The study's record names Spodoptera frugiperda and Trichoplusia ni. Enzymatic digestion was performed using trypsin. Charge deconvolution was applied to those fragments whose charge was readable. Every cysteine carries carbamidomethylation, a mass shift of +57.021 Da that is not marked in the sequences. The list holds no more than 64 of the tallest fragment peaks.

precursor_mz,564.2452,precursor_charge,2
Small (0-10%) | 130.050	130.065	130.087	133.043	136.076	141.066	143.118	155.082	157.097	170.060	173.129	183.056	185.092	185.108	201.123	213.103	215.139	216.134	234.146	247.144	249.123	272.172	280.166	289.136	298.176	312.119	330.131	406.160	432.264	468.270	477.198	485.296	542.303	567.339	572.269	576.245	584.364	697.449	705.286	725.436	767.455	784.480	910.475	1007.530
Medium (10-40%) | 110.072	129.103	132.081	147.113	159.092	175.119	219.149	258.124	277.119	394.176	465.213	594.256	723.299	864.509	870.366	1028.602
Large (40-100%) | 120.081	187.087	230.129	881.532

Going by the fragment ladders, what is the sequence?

The uncharged mass of the precursor at m/z 564.2452 (2+) is 1126.476 Da.

Here is the y series, read from the C-terminus and starting from water plus a proton (19.018):
y1 147.113: +128.095 = K
y2 234.146: +87.033 = S
y3 394.176: +160.030 = C(+57.02)
y4 465.213: +71.037 = A
y5 594.256: +129.043 = E
y6 723.299: +129.043 = E
y7 870.366: +147.067 = F
Step from the final y ion to the whole peptide (MH+): 257.12 = tentatively A + W, or E + Q, order unknown

These singly charged ions give only part of the sequence: <257.12>FEEACSK.

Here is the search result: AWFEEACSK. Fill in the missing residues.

257.12: AW, 257.116 by calculation
Whole peptide: calculated 1126.475 Da, measured 1126.476.

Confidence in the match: very strong, 99%
Identified fragments:
* 120.081 = imm F
* 129.103 = y1-H2O
* 130.087 = y1-NH3
* 133.043 = imm C(cam)
* 147.113 = y1
* 159.092 = imm W
* 216.134 = y2-H2O
* 230.129 = a2
* 234.146 = y2
* 258.124 = b2
* 312.119 = EEA-H2O internal
* 330.131 = EEA internal
* 394.176 = y3
* 406.160 = FEE internal
* 465.213 = y4
* 477.198 = FEEA internal
* 576.245 = y5-H2O
* 594.256 = y5
* 705.286 = y6-H2O
* 723.299 = y6
* 870.366 = y7